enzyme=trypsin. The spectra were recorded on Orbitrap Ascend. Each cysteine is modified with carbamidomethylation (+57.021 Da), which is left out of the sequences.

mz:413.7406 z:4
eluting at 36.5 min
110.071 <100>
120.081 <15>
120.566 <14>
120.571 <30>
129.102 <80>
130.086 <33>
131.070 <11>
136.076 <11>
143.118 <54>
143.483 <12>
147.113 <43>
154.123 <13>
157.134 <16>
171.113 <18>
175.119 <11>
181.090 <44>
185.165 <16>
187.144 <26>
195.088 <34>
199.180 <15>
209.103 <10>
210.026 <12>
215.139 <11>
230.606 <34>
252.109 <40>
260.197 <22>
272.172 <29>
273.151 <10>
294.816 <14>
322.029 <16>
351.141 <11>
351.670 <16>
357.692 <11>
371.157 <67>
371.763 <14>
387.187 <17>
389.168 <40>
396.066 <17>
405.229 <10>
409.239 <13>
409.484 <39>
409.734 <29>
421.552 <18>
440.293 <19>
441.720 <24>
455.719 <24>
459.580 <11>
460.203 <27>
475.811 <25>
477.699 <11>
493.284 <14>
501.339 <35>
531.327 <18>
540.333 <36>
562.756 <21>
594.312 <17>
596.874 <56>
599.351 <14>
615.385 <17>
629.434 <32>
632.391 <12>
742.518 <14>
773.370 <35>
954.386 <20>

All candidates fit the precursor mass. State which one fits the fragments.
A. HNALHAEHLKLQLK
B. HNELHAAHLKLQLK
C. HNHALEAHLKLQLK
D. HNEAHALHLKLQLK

C, sequence HNHALEAHLKLQLK. Count the b and y ions that match: 12 for A, 13 for B, 20 for C and 11 for D.

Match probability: 0.99
Ion assignments: y1 at 147.113; y2 at 260.197; y4 at 501.339; y5 at 629.434; y6 at 742.518; y6^2 at 371.763; y7^2 at 440.293; y8^2 at 475.811; y9^2 at 540.333; y10^2 at 596.874; y11^2 at 632.391; b2 at 252.109; b3 at 389.168; b3^2 at 195.088; b4 at 460.203; b4^2 at 230.606; b6^2 at 351.670; b7 at 773.370; b7^2 at 387.187; b8^2 at 455.719; y1-H2O at 129.102; y1-NH3 at 130.086; y9-H2O^2 at 531.327; b3-H2O at 371.157; prec-H2O^4 at 409.239; prec-NH3^4 at 409.484; internal HA at 209.103; imm H at 110.071; prec-NH3^4+i at 409.734